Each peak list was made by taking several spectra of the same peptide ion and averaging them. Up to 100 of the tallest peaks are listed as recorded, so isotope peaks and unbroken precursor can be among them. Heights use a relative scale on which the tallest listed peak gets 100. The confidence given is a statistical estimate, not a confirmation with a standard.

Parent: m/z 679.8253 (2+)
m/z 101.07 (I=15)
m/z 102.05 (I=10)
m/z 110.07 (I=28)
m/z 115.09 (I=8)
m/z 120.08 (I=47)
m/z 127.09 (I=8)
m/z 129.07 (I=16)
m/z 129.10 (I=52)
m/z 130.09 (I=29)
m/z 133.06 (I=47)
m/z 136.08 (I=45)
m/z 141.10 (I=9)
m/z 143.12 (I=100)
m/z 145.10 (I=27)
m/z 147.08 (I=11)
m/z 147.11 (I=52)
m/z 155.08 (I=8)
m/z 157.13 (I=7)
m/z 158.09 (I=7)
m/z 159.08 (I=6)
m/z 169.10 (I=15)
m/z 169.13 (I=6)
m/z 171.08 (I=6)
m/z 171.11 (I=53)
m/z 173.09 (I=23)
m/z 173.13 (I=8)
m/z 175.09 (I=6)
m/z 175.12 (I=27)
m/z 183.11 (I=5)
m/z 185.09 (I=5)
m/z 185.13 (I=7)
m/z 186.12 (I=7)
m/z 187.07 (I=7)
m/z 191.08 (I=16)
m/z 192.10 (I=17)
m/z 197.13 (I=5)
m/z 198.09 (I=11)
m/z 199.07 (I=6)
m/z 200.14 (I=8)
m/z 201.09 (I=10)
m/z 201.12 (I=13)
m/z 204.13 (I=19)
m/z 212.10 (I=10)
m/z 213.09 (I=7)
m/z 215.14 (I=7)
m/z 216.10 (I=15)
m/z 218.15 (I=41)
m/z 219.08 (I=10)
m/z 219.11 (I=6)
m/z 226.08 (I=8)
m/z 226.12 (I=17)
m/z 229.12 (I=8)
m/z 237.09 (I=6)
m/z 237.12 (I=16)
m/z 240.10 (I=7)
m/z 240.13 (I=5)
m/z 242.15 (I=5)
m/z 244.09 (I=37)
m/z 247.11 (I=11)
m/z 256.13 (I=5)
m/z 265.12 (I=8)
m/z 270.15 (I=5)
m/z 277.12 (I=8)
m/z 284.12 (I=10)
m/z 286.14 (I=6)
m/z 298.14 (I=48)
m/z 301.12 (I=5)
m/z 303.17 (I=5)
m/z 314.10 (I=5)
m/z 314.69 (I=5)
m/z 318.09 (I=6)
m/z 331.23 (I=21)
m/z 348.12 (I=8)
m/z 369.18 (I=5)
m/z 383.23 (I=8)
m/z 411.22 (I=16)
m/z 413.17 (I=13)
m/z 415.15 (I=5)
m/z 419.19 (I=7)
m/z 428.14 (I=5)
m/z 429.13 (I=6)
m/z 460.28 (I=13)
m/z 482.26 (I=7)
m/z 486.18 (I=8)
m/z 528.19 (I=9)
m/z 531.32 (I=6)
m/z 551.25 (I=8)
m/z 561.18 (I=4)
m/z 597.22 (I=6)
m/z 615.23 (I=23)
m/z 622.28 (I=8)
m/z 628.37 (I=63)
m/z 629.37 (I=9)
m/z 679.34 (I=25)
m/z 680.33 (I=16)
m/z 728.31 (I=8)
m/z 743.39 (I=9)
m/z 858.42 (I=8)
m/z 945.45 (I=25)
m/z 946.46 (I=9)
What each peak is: y1 147.11 | y2 218.15 | y3 331.23 | y4 460.28 | y5 531.32 | y6 628.37 | y6^2+ 314.69 | y7 743.39 | y8 858.42 | y9 945.45 | b2 171.11 | b3 286.14 | y1-H2O 129.10 | y1-NH3 130.09 | y2-H2O 200.14 | y2-NH3 201.12 | a2 143.12 | DPA internal 284.12 | PAE internal 298.14 | SDD internal 318.09 | PAEI internal 411.22 | DPAE internal 413.17 | SDDP internal 415.15 | PAEIA internal 482.26 | Q immonium 101.07 | E immonium 102.05 | y6 iso1 629.37 | y9 iso1 946.46
Top hit: GLN(+0.98)QSDDPAEIAK
How sure: 0.99
Mods: deamidation on N3; Molecular formula: C56H91N15O24; Calculated monoisotopic mass: 1357.6361 Da; Explained intensity: 43%; Protein match: Leu/Ile/Val-binding protein (livJ, P0AD96); Stretches of unproven order: G1-L2

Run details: Sample: Escherichia coli. Ion dissociation was performed by HCD.